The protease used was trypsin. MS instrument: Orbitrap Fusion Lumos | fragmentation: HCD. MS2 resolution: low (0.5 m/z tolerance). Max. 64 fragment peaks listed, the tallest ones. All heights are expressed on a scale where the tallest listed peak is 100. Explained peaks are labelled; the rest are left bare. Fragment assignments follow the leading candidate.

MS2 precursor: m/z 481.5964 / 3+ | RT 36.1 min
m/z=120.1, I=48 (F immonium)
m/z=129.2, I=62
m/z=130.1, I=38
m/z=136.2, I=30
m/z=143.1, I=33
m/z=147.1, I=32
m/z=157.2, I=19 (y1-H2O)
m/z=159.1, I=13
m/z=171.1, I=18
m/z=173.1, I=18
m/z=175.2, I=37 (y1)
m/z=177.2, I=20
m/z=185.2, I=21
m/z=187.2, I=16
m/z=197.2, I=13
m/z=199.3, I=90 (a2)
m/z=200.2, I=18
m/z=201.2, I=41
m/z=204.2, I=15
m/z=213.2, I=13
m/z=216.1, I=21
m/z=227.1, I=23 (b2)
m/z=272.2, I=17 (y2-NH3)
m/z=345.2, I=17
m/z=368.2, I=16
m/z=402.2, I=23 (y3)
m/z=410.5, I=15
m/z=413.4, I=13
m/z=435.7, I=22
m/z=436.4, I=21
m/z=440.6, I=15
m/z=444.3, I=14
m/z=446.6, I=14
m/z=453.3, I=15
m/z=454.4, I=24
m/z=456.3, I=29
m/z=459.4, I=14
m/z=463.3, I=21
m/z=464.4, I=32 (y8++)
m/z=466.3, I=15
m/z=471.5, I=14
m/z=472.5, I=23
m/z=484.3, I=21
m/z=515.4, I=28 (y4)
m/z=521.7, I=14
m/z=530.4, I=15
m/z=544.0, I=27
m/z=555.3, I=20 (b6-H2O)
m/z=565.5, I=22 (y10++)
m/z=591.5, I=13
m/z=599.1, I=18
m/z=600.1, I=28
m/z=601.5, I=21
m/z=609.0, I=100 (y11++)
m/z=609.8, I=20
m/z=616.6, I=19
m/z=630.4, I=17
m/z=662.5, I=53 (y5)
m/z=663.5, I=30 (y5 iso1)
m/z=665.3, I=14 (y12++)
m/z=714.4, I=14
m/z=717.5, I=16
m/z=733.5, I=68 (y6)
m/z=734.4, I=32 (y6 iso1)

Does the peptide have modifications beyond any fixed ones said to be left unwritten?
Negative.

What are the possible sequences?
LISSDGHAFIINR, probability 99%

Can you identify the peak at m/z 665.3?
The m/z 665.3 peak is y12++, meaning the last 12 residues (ISSDGHAFIINR), charge 2+.

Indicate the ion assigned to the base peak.
Peak m/z 609.0 -> y11++: the last 11 residues (SSDGHAFIINR), charge 2+.

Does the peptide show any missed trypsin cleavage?
No missed sites.